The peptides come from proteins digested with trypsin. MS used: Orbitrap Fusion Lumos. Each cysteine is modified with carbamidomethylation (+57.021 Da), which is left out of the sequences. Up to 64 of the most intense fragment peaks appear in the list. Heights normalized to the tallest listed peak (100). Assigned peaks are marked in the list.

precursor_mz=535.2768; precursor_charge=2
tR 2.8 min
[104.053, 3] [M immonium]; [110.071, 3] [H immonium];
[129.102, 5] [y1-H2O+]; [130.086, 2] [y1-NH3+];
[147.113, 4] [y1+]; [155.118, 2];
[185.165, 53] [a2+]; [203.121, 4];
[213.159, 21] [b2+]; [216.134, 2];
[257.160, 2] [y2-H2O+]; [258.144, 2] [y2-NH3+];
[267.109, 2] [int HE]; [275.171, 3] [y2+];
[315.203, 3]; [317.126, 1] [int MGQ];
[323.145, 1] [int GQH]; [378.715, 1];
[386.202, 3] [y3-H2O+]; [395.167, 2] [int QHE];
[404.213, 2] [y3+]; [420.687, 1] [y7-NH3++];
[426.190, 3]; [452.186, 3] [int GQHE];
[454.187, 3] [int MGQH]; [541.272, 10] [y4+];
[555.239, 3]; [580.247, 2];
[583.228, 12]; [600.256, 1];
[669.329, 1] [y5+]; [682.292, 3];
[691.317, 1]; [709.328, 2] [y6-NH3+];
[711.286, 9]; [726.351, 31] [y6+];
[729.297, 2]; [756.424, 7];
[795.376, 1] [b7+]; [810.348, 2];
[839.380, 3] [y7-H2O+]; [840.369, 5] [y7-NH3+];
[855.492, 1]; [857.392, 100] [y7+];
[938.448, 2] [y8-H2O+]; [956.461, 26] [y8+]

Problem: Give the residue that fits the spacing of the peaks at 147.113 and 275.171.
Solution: The two peaks differ by 128.058; this matches glutamine (Q), residue mass 128.059.

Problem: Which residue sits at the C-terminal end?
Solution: Lysine [K].

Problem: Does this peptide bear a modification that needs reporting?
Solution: No.

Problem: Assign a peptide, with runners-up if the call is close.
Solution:
#1 IVMGQHEQK: 99%